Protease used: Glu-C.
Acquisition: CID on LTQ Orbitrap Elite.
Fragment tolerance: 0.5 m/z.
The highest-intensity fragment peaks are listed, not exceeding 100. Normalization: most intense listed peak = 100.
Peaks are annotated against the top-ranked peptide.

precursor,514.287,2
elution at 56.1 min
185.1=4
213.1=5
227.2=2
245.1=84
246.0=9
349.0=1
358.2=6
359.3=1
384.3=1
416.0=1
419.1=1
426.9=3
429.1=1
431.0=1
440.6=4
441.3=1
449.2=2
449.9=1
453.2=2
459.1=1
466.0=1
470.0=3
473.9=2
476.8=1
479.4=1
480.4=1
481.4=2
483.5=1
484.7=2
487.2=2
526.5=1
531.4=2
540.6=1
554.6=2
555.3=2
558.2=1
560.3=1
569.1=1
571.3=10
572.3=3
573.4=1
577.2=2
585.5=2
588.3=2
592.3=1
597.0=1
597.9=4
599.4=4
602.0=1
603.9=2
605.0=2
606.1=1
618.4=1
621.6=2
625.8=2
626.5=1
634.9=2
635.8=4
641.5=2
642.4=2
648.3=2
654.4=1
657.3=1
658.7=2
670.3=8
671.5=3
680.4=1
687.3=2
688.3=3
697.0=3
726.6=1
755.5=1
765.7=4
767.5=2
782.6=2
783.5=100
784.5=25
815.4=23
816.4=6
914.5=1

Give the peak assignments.
245.1 -> y(2) +PE, 358.2 -> y(3) +L, 815.4 -> y(7), 213.1 -> b(2) +IV, 599.4 -> b(5) +KEE, 670.3 -> b(6) +A, 783.5 -> b(7) +L, 185.1 -> a(2), 571.3 -> a(5), 359.3 -> y(3) isotope, 671.5 -> b(6) isotope, 784.5 -> b(7) isotope, 816.4 -> y(7) isotope

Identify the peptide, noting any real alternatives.
* IVKEEALPE (prob. 99%)

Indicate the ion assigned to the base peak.
m/z 783.5: b(7), the first 7 residues (IVKEEAL), charge 1+.

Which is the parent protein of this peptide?
V-type proton ATPase subunit E (vma4, O13687), residues 203 to 211.

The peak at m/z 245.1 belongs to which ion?
The identity of the m/z 245.1 peak is y(2): the last 2 residues (PE), charge 1+.

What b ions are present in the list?
b2, b5, b6 and b7.